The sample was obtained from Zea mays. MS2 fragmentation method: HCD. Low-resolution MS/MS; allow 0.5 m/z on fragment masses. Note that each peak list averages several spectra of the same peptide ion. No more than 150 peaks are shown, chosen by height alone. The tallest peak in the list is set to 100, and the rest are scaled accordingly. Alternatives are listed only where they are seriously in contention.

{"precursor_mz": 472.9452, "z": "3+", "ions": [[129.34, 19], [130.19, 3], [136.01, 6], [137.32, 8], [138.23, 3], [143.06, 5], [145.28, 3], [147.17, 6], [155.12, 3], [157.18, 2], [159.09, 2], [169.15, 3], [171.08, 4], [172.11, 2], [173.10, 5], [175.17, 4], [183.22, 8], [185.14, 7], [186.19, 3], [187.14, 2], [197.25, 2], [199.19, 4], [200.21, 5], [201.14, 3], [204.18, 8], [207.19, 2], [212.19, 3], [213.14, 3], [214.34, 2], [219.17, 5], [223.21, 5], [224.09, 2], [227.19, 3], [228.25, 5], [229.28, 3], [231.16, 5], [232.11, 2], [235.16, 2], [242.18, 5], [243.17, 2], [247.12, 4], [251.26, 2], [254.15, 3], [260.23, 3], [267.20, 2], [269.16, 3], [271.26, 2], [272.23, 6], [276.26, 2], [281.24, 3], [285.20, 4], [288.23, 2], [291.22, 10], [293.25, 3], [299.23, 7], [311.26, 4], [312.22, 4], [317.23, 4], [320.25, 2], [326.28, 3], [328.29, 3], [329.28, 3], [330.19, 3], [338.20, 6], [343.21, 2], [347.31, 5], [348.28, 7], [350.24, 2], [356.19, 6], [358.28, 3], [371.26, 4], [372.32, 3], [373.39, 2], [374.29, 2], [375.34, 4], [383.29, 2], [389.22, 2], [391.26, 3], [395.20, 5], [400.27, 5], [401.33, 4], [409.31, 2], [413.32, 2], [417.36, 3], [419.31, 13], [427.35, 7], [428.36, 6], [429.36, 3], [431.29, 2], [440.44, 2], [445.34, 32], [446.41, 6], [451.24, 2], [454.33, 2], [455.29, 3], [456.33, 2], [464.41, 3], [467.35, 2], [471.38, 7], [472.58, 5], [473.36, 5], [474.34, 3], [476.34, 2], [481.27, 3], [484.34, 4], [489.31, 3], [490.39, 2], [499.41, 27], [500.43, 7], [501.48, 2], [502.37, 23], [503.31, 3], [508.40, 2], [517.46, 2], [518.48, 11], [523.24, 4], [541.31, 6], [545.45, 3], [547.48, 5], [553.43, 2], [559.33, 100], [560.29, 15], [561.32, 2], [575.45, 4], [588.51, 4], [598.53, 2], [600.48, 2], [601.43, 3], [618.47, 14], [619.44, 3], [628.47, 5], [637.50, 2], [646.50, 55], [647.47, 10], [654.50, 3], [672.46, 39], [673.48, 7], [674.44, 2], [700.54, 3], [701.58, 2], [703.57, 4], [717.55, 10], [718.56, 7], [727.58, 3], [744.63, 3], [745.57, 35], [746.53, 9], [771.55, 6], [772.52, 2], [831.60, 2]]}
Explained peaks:
  147.17 y1
  204.18 y2
  291.22 y3
  348.28 y4
  445.34 y5
  502.37 y6
  559.33 y7
  672.46 y8
  771.55 y9
  228.25 b2
  329.28 b3
  499.41 b5
  646.50 b6
  745.57 b7
  618.47 a6
  717.55 a7
  446.41 y5 M+1
  500.43 b5 M+1
  503.31 y6 M+1
  560.29 y7 M+1
  647.47 b6 M+1
  673.48 y8 M+1
  746.53 b7 M+1
  772.52 y9 M+1
Peptide call: KVTAVFVLGGPGSGK
How sure: secure
Modifications: none | Elemental formula: C65H109N17O18 | Monoisotopic mass: 1415.8136 Da